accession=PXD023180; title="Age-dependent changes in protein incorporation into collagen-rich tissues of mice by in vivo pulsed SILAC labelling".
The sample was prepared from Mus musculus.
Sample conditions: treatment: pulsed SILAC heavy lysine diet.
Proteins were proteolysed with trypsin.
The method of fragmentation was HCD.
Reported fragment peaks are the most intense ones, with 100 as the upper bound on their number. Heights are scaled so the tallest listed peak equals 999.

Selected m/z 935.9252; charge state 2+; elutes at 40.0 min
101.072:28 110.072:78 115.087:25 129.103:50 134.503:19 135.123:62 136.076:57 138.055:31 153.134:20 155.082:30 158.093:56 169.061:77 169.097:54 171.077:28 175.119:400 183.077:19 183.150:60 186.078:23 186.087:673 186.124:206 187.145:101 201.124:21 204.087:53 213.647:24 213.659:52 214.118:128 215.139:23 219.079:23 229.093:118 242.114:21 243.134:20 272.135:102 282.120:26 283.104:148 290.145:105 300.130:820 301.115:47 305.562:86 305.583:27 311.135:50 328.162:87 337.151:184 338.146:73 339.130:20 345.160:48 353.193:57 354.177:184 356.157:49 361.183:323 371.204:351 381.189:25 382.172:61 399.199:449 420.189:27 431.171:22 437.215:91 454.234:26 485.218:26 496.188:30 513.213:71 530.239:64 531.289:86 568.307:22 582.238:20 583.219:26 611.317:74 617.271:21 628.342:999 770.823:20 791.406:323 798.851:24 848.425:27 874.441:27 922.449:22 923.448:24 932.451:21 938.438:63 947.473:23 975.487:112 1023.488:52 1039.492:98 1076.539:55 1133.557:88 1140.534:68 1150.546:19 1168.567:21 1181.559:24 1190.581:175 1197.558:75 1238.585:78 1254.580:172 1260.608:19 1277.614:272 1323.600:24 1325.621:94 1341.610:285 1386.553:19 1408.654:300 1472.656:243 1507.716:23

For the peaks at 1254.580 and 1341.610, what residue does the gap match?
Subtraction gives 87.030, which matches the residue mass of serine (S) (87.032).

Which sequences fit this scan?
{"ANNVMSGGTTM[Oxidation]YPGIADR": "99%"}

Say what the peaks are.
136.076 -> imm. Y, 155.082 -> int(PG), 158.093 -> a2, 169.061 -> b2-NH3, 175.119 -> y1, 186.087 -> b2, 186.124 -> int(NV-CO), 214.118 -> int(NV), 219.079 -> int(MS), 229.093 -> int(NN), 272.135 -> a3, 282.120 -> b3-H2O, 283.104 -> b3-NH3, 290.145 -> y2, 300.130 -> b3, 328.162 -> int(NNV), 345.160 -> int(NVM), 361.183 -> y3, 371.204 -> a4, 381.189 -> b4-H2O, 382.172 -> b4-NH3, 399.199 -> b4, 513.213 -> b5-NH3, 530.239 -> b5, 531.289 -> y5, 611.317 -> y6-NH3, 617.271 -> b6, 628.342 -> y6, 791.406 -> y7, 874.441 -> y8-CH4SO, 938.438 -> y8, 975.487 -> y9-CH4SO, 1039.492 -> y9, 1076.539 -> y10-CH4SO, 1133.557 -> y11-CH4SO, 1140.534 -> y10, 1190.581 -> y12-CH4SO, 1197.558 -> y11, 1254.580 -> y12, 1277.614 -> y13-CH4SO, 1323.600 -> y13-H2O, 1341.610 -> y13, 1408.654 -> y14-CH4SO, 1472.656 -> y14, 1507.716 -> y15-CH4SO

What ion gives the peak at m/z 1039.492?
m/z 1039.492 is identified as y9, representing the last 9 residues (TMYPGIADR), charge 1+.